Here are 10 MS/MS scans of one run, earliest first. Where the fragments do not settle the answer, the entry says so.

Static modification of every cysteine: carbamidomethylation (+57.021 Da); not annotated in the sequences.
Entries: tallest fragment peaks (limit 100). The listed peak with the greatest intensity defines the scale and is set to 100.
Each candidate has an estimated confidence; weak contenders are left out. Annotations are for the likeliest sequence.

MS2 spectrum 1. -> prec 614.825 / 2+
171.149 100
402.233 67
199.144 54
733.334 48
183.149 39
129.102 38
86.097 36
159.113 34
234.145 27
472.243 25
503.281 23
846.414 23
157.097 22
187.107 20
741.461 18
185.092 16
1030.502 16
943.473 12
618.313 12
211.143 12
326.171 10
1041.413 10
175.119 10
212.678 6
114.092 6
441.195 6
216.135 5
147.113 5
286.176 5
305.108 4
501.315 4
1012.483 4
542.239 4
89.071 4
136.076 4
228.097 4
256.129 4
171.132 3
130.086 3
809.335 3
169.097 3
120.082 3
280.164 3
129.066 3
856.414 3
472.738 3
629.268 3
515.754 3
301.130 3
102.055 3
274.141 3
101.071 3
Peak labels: 86.097 immonium L/I, 129.102 y1-H2O, 130.086 y1-NH3, 147.113 y1, 157.097 SP-CO internal, 159.113 VS-CO internal, 169.097 VS-H2O internal, 171.149 a2, 183.149 PI-CO internal, 185.092 SP internal, 187.107 VS internal, 199.144 b2, 211.143 PI internal, 256.129 P[Oxidation]AA internal, 286.176 b3, 326.171 PID internal, 402.233 y4, 441.195 PIDD internal, 472.243 y9(2+), 503.281 y5, 515.754 y10(2+), 618.313 y6, 733.334 y7, 846.414 y8, 943.473 y9, 1012.483 y10-H2O, 1030.502 y10
Peptide: VVSPIDDTP[Oxidation]AAK, 0.35
Precursor neutral mass: 1227.635 Da

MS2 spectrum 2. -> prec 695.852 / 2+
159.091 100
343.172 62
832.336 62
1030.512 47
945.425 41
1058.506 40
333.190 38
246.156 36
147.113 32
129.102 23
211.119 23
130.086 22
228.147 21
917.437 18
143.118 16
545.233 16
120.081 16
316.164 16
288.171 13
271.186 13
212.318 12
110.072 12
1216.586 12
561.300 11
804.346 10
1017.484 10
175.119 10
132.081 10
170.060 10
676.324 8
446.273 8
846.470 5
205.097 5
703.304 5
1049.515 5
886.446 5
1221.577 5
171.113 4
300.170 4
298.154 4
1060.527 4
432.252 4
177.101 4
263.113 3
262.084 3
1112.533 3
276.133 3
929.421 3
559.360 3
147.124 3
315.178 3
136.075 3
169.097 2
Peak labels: 129.102 y1-H2O, 130.086 y1-NH3, 147.113 y1, 159.091 immonium W, 211.119 b2-NH3, 228.147 b2, 300.170 LW internal, 315.178 a3, 316.164 y2-NH3, 333.190 y2, 343.172 b3, 446.273 y3, 545.233 b5, 559.360 y4, 703.304 b7, 804.346 a8, 832.336 b8, 846.470 y7, 917.437 a9, 945.425 b9, 1030.512 y9-H2O, 1058.506 b10
Peptide: ARN[Deamidated]SDTGELLWK, 0.95
PTMs: deamidation on N3
Precursor neutral mass: 1389.689 Da

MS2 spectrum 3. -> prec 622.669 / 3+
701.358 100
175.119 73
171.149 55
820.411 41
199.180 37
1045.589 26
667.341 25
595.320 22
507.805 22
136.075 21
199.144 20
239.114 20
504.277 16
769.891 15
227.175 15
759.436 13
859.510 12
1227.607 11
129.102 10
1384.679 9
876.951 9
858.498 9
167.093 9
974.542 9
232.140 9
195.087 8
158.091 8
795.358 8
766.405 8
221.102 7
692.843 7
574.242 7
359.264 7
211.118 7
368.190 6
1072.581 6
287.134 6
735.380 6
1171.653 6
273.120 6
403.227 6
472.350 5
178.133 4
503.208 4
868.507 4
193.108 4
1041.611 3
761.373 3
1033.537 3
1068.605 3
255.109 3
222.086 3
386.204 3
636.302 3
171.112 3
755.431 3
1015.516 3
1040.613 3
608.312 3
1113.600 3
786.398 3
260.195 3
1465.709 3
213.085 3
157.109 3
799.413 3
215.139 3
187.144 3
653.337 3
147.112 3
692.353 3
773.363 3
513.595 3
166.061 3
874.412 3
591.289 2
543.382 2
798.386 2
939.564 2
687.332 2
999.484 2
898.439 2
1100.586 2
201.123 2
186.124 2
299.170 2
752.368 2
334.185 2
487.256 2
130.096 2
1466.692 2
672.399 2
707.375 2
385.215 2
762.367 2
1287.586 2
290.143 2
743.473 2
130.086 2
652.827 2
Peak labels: 136.075 immonium Y, 157.109 y1-H2O, 158.091 y1-NH3, 171.112 GI internal, 175.119 y1, 187.144 LT-CO internal, 199.180 a2, 211.118 TH-CO internal, 213.085 PD internal, 215.139 LT internal, 221.102 TH-H2O internal, 227.175 b2, 239.114 TH internal, 273.120 y2-NH3, 290.143 y2, 385.215 y3-H2O, 386.204 y3-NH3, 403.227 y3, 487.256 y4-NH3, 504.277 y4, 513.595 y13(3+), 595.320 y10(2+), 652.827 y11(2+), 667.341 y5, 692.353 y12-H2O(2+), 692.843 y12-NH3(2+), 701.358 y12(2+), 761.373 y13-NH3(2+), 766.405 y6, 769.891 y13(2+), 820.411 y14(2+), 876.951 y15(2+), 1015.516 y9-H2O, 1033.537 y9, 1100.586 b10, 1384.679 y12-NH3
Peptide: LLTHPDRN[Ammonia-loss]GIVYTLDR, 0.70
Precursor neutral mass: 1864.985 Da

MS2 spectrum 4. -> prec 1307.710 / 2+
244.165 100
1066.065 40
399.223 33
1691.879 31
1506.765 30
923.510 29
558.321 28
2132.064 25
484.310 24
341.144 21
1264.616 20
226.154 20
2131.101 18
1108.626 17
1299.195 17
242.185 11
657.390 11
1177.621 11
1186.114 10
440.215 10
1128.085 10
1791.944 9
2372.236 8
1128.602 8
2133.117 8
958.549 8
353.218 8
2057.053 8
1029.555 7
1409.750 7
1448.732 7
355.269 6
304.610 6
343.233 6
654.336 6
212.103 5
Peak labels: 212.103 PN internal, 226.154 y2-H2O, 242.185 b2, 244.165 y2, 341.144 EPN internal, 355.269 b3, 484.310 b4, 558.321 y6, 657.390 y7, 923.510 b8, 958.549 y10, 1066.065 y21(2+), 1108.626 b10, 1177.621 b23-NH3(2+), 1186.114 b23(2+), 1299.195 precursor-NH3(2+), 1506.765 y15, 1691.879 y17, 2057.053 b19, 2131.101 y21
Peptide: LKLEPNEVGKGNE[Methyl]FSTSIVGGSIPK, 0.35
Precursor neutral mass: 2613.405 Da

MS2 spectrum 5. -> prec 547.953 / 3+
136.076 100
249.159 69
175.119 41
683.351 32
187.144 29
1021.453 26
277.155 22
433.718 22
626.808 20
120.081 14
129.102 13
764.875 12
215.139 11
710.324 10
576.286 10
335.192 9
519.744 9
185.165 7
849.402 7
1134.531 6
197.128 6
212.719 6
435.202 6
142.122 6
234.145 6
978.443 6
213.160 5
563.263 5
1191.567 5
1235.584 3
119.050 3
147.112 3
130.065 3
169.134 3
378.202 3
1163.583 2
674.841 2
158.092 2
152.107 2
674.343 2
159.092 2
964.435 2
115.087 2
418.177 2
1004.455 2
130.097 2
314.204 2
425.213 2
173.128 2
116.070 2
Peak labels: 120.081 immonium F, 136.076 immonium Y, 158.092 y1-NH3, 175.119 y1, 187.144 LT-CO internal, 197.128 LT-H2O internal, 215.139 LT internal, 249.159 a2, 277.155 b2, 378.202 YLT internal, 418.177 y3-NH3, 433.718 y6(2+), 435.202 y3, 519.744 y8(2+), 563.263 y4, 576.286 y9(2+), 626.808 y10(2+), 674.343 y11-H2O(2+), 674.841 y11-NH3(2+), 683.351 y11(2+), 710.324 y5, 764.875 y12(2+), 849.402 y6-NH3, 964.435 y7-NH3, 1021.453 y8-NH3, 1134.531 y9-NH3, 1235.584 y10-NH3
Peptide: LYLTIGDRFQMER, 0.99
PTMs: none
Precursor neutral mass: 1640.837 Da
Specificity: one end was not made by the enzyme

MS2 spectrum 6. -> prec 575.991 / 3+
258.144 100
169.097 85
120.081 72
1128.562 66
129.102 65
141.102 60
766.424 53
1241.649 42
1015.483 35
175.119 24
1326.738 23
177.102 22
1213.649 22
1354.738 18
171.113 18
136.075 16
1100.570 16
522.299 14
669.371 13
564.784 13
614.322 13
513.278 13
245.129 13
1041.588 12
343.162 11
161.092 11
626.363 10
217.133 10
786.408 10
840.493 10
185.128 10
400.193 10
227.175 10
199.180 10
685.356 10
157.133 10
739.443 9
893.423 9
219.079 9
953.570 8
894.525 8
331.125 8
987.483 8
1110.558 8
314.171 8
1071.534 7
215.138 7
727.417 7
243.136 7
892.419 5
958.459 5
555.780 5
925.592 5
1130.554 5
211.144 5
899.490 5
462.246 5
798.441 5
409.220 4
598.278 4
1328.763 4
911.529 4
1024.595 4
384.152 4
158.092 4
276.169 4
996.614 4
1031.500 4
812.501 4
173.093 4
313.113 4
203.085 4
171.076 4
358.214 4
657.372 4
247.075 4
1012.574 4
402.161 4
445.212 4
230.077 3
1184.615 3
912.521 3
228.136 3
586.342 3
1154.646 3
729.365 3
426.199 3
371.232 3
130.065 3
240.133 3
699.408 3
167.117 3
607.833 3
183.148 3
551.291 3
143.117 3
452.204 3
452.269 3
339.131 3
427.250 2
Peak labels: 143.117 a2, 161.092 y2, 171.113 b2, 228.136 b3, 230.077 GGD internal, 240.133 y3-H2O, 258.144 y3, 331.125 GGDT internal, 343.162 b4, 371.232 y4, 400.193 GRGE internal, 426.199 b5-H2O, 555.780 b12-H2O(2+), 564.784 b12(2+), 598.278 b7-H2O, 786.408 b9, 1100.570 a12, 1110.558 b12-H2O, 1128.562 b12, 1213.649 a13, 1241.649 b13, 1326.738 a14, 1354.738 b14
Peptide: IGGDTATIGRGEILLPAA isolated at M+1, 0.99
PTMs: none
Precursor neutral mass: 1724.951 Da (M+1 peak)

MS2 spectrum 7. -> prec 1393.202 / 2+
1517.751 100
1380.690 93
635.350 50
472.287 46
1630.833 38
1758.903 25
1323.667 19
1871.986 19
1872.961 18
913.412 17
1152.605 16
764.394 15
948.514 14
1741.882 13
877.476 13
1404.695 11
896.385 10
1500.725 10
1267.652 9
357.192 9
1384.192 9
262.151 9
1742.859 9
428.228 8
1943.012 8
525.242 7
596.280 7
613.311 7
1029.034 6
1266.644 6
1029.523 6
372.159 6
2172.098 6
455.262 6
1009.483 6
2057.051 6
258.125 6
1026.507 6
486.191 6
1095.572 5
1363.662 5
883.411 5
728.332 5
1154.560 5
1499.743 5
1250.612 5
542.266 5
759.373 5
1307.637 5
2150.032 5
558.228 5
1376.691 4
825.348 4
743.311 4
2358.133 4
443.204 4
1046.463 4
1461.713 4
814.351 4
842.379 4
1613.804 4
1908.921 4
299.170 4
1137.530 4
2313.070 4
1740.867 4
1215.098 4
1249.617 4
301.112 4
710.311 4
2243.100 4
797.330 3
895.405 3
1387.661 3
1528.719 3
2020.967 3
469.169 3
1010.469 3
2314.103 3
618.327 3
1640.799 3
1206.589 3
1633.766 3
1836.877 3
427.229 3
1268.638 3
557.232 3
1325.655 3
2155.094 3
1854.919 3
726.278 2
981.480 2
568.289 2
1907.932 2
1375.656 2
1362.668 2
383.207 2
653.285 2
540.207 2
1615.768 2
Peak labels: 258.125 AW internal, 262.151 y2, 299.170 NAL internal, 301.112 NAD internal, 357.192 b3, 427.229 NALQ internal, 428.228 b4, 443.204 AWAN internal, 455.262 y4-NH3, 472.287 y4, 525.242 b5-NH3, 542.266 b5, 596.280 b6-NH3, 613.311 b6, 618.327 y5-NH3, 635.350 y5, 728.332 b7, 759.373 y14(2+), 764.394 y6, 825.348 b8-NH3, 842.379 b8, 877.476 y7, 895.405 b9-H2O, 896.385 b9-NH3, 913.412 b9, 948.514 y8, 1009.483 b10-NH3, 1026.507 b10, 1029.034 y19(2+), 1095.572 y9, 1137.530 b11-NH3, 1152.605 y10, 1154.560 b11, 1249.617 b12-H2O, 1250.612 b12-NH3, 1266.644 y11, 1267.652 b12, 1307.637 y24(2+), 1323.667 y12, 1362.668 y13-H2O, 1363.662 y13-NH3, 1380.690 y13, 1384.192 precursor-NH3(2+), 1387.661 b13-NH3, 1404.695 b13, 1461.713 b14, 1499.743 y14-H2O, 1500.725 b15-H2O, 1517.751 y14, 1613.804 y15-NH3, 1615.768 b16-NH3, 1630.833 y15, 1740.867 y16-H2O, 1741.882 y16-NH3, 1758.903 y16, 1836.877 b18, 1854.919 y17-NH3, 1871.986 y17, 1907.932 b19, 1908.921 b19 isotope, 1943.012 y18, 2020.967 b20, 2057.051 y19, 2150.032 b21, 2172.098 y20, 2243.100 y21, 2313.070 b22
Peptide: VAWANADNALQIHGGNGFALEYPISR isolated at M+1, 0.99
PTMs: none
Precursor neutral mass: 2784.389 Da (M+1 peak)

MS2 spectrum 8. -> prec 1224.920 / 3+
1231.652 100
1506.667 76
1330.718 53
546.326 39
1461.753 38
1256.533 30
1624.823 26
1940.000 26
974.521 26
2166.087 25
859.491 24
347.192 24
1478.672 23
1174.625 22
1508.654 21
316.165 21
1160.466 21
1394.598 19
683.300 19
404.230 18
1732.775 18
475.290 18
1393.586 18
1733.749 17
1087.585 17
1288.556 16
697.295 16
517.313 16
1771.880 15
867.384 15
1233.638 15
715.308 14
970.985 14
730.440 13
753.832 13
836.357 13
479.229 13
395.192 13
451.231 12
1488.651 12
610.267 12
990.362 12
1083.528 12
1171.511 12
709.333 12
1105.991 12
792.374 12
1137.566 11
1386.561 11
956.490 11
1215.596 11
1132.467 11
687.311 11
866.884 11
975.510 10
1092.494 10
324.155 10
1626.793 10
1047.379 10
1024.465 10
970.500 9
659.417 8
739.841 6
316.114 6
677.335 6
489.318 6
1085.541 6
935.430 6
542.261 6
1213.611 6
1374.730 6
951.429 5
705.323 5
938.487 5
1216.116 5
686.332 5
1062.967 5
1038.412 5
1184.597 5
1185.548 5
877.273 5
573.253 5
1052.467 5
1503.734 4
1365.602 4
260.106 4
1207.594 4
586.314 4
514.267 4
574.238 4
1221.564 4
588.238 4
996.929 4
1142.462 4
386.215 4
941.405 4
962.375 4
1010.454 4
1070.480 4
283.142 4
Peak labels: 316.114 DEA internal, 316.165 PAF internal, 324.155 PEP internal, 347.192 y3, 386.215 b4-H2O, 395.192 PEPA internal, 404.230 b4, 475.290 y4, 479.229 PAFY internal, 489.318 a5, 517.313 b5, 542.261 PEPAF internal, 546.326 y5, 610.267 PAFYM internal, 659.417 y6, 677.335 b6, 697.295 b12(2+), 705.323 PEPAFY internal, 709.333 PAFYMV internal, 730.440 y7, 753.832 b13(2+), 792.374 b7, 859.491 y8, 866.884 b15(2+), 867.384 b15(2+) isotope, 956.490 y9-H2O, 970.500 y18(2+), 974.521 y9, 1024.465 b18(2+), 1083.528 y20(2+), 1087.585 y10, 1105.991 b19(2+), 1171.511 b20(2+), 1174.625 y11, 1231.652 y12, 1256.533 b11, 1330.718 y13, 1393.586 b12, 1394.598 b12 isotope, 1461.753 y14, 1478.672 a13, 1488.651 b13-H2O, 1506.667 b13, 1624.823 y15, 1732.775 b15, 1771.880 y16, 1940.000 y18, 2166.087 y20
Peptide: AFKGLCN[Deamidated]GEYDHLPEPAFYMVGSIDEAIAKAEK isolated at M+1, 0.90
PTMs: deamidation on N7
Precursor neutral mass: 3671.738 Da (M+1 peak)

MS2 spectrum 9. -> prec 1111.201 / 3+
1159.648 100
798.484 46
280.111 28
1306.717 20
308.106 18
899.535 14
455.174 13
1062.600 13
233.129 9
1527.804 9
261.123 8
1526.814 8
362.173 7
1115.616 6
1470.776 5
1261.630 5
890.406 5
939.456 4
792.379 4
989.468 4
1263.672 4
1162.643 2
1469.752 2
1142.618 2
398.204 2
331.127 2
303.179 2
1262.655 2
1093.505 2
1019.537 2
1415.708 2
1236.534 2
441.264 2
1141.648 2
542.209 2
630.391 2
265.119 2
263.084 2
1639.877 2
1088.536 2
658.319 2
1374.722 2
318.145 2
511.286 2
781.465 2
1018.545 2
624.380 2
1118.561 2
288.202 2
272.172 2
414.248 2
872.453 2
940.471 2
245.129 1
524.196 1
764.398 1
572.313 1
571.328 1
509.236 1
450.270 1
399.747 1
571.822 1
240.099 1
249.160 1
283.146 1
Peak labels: 233.129 PY-CO internal, 245.129 FP internal, 261.123 PY internal, 265.119 YT internal, 280.111 a2, 288.202 y2, 308.106 b2, 331.127 TND internal, 362.173 PYT internal, 398.204 PATQ internal, 399.747 y7(2+), 441.264 y8-H2O(2+), 450.270 y8(2+), 455.174 b3, 511.286 PATQL internal, 524.196 b4-H2O, 542.209 b4, 571.328 y10-H2O(2+), 571.822 y10-NH3(2+), 630.391 y5, 781.465 y7-NH3, 798.484 y7, 899.535 y8, 1062.600 y9, 1141.648 y10-H2O, 1142.618 y10-NH3, 1159.648 y10, 1306.717 y11, 1469.752 y12, 1526.814 y13, 1527.804 y13 isotope, 1639.877 y14
Peptide: CFFSWEDM[Oxidation]IKTNDLGYFPYTPATQLIR isolated at M+2, 0.80 or CFFSW[Oxidation]EDMIKTNDLGYFPYTPATQLIR isolated at M+2, 0.20
These differ only in where the modification sits.
Precursor neutral mass: 3330.581 Da (M+2 peak)

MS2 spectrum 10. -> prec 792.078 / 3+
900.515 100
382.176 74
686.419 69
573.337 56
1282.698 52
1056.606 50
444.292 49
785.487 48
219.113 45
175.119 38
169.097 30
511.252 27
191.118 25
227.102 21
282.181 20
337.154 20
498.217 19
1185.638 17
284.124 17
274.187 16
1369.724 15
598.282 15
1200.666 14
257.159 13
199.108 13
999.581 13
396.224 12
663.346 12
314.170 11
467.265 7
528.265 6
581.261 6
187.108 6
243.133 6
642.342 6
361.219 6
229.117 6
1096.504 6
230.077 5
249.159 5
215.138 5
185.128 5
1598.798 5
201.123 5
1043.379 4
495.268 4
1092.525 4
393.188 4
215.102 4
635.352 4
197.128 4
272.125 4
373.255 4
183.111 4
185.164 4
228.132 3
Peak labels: no assignments
Peptide: no confident match
Precursor neutral mass: 2373.212 Da

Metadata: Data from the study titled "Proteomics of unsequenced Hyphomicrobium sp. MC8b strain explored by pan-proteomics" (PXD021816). This sample is of Hyphomicrobium sp. MC8b origin. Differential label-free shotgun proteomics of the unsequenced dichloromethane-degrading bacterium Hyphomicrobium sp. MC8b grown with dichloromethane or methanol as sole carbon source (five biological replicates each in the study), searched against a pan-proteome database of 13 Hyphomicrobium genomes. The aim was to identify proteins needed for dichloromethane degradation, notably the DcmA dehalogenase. Sample conditions: strain: MC8b; material: cells; medium: mineral minimal medium; time: exponential phase; genome: PRJEB40967. Proteins were subjected to digestion with trypsin. Instrument = Q Exactive HF.